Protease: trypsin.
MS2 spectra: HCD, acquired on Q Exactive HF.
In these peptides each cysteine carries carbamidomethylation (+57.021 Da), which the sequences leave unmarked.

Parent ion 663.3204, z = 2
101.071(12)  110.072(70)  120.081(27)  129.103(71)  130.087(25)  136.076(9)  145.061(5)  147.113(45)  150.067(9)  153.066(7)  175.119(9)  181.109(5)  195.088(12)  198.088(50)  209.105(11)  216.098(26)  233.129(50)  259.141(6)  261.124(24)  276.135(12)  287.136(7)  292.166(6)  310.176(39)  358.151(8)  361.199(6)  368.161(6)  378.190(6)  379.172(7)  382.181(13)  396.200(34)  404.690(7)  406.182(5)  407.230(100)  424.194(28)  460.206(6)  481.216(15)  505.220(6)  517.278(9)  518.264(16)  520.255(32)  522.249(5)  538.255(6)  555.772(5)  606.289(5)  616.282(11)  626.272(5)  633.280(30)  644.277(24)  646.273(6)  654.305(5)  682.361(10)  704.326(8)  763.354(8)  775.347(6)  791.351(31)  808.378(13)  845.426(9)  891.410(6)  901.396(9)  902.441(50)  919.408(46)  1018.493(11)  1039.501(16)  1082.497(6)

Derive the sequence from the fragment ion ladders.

For precursor m/z 663.3204 and charge 2+: neutral mass 1324.626 Da.

y series, reading in from the C-terminus, initial value water plus a proton (19.018):
y1 147.113: +128.095 = K
y2 310.176: +163.063 = Y
y3 407.230: +97.054 = P
y5 682.361: +275.131 = perhaps F + Q, or K + M(+15.99) (order unknown)
y6 845.426: +163.065 = Y
y7 902.441: +57.015 = G
y8 1039.501: +137.060 = H
From the last y ion to the whole peptide (MH+): 286.13 = a gap, not read here

b series read N-terminus first; origin at a proton (1.007):
b2 145.061: +144.054 = perhaps G + S (order unknown)
b3 216.098: +71.037 = A
b4 287.136: +71.038 = A
b5 424.194: +137.058 = H
b6 481.216: +57.022 = G
b7 644.277: +163.061 = Y
b8 791.351: +147.074 = F
b9 919.408: +128.057 = Q
Going from the last b ion to the whole peptide (MH+ minus water): 388.21 = a gap, not read here

Reading, N- to C-terminus: {144.054}AAHGYFQPYK (unresolved stretches are given as masses).

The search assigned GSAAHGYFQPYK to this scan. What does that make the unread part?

144.054 = GS (calculated 144.053)
Its calculated mass is 1324.620 Da, and the precursor gives 1324.626.

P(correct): 99%
Ion assignments: 101.07 immonium Q, 110.07 immonium H, 120.08 immonium F, 129.10 y1-H2O, 130.09 y1-NH3, 136.08 immonium Y, 145.06 b2, 147.11 y1, 181.11 AH-CO internal, 195.09 HG internal, 198.09 b3-H2O, 209.11 AH internal, 216.10 b3, 233.13 PY-CO internal, 259.14 a4, 261.12 PY internal, 276.14 FQ internal, 287.14 b4, 292.17 y2-H2O, 310.18 y2, 358.15 HGY internal, 368.16 GYF internal, 396.20 a5, 406.18 b5-H2O, 407.23 y3, 424.19 b5, 460.21 b9++, 481.22 b6, 505.22 HGYF internal, 517.28 y4-H2O, 518.26 y4-NH3, 520.26 y8++, 555.77 y9++, 616.28 a7, 626.27 b7-H2O, 644.28 b7, 654.31 prec-H2O++, 682.36 y5, 763.35 a8, 791.35 b8, 845.43 y6, 891.41 a9, 901.40 b9-H2O, 902.44 y7, 919.41 b9, 1039.50 y8